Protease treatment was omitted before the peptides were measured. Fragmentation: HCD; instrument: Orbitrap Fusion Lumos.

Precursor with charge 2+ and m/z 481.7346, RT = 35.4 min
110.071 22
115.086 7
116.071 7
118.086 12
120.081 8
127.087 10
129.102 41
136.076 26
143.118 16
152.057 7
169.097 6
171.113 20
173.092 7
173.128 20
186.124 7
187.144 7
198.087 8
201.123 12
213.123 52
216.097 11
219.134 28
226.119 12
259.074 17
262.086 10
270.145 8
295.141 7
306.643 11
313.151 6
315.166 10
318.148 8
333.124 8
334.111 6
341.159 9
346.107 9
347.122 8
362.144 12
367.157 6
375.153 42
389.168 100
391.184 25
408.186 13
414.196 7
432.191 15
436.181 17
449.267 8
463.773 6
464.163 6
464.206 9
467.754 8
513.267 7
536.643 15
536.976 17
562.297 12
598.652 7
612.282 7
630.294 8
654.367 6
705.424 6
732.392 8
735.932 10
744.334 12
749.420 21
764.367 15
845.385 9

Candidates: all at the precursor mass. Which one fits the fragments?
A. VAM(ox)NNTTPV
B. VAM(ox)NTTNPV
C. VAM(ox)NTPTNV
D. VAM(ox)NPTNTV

Answer: D

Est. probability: 0.99
Assigned peaks:
m/z 219.13: y2
m/z 171.11: b2
m/z 143.12: a2
m/z 432.19: b4
m/z 201.12: y2-H2O
m/z 744.33: b7
m/z 118.09: y1
m/z 315.17: y3-H2O
m/z 845.39: b8
m/z 630.29: b6
m/z 318.15: b3
m/z 612.28: b6-H2O
m/z 513.27: y5-H2O